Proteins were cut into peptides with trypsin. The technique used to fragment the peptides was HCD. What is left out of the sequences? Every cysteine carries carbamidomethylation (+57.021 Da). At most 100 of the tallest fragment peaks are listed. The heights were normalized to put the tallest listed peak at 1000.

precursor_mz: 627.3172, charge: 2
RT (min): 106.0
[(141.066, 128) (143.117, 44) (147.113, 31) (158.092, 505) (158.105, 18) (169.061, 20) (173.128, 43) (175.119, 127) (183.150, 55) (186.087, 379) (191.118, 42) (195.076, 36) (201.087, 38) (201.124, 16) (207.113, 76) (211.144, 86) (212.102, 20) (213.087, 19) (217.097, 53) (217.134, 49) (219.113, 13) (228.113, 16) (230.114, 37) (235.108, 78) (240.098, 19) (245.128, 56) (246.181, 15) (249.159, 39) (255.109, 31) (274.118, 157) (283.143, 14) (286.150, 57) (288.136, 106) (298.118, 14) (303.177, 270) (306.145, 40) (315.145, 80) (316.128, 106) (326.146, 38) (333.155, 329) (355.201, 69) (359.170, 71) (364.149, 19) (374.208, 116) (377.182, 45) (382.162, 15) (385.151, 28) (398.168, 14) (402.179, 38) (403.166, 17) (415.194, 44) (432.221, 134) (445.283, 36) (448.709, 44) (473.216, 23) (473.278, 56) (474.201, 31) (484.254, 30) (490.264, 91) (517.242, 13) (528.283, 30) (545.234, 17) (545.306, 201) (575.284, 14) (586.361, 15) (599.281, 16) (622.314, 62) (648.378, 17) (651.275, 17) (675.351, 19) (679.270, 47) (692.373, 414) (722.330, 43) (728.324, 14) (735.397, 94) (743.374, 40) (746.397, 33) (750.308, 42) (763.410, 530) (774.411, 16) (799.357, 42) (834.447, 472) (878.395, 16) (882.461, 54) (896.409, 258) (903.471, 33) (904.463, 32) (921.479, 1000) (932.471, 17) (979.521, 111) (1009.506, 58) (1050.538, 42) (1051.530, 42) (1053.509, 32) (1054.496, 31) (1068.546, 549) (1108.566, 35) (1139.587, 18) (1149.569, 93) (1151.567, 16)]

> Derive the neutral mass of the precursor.
Multiplying (m/z − 1.00728) by 2 gives a neutral mass of 1252.620 Da.

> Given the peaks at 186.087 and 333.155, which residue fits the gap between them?
The gap equals 147.068 and corresponds to phenylalanine (F), which has a residue mass of 147.068.

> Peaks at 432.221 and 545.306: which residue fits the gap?
A residue mass of 113.084, that of leucine or isoleucine (L/I), matches the observed gap of 113.085.

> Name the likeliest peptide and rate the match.
NAFSAAFLEQR (confidence 99%)

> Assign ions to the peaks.
175.119 (y1 +R) | 303.177 (y2 +Q) | 432.221 (y3 +E) | 545.306 (y4 +L) | 692.373 (y5 +F) | 763.410 (y6 +A) | 834.447 (y7 +A) | 921.479 (y8 +S) | 1068.546 (y9 +F) | 1139.587 (y10 +A) | 186.087 (b2 +NA) | 333.155 (b3 +F) | 286.150 (y2-NH3) | 415.194 (y3-NH3) | 528.283 (y4-NH3) | 675.351 (y5-NH3) | 903.471 (y8-H2O) | 1050.538 (y9-H2O) | 1051.530 (y9-NH3) | 169.061 (b2-NH3) | 315.145 (b3-H2O) | 316.128 (b3-NH3) | 402.179 (b4-H2O) | 473.216 (b5-H2O) | 474.201 (b5-NH3) | 545.234 (b6-NH3) | 158.092 (a2) | 191.118 (int. AF-CO) | 207.113 (int. FS-CO) | 212.102 (int. SAA-H2O) | 217.097 (int. FS-H2O) | 219.113 (int. AF) | 230.114 (int. SAA) | 235.108 (int. FS) | 288.136 (int. AFS-H2O) | 306.145 (int. AFS) | 377.182 (int. AFSA)
Likely interfering peptide: ETGIPLYVLPAEDEHAK, charge 3, m/z 627.99; its peaks: 147.113 (y1) | 484.254 (y4) | 599.281 (y5) | 728.324 (y6) | 799.357 (y7) | 896.409 (y8) | 1108.566 (y10)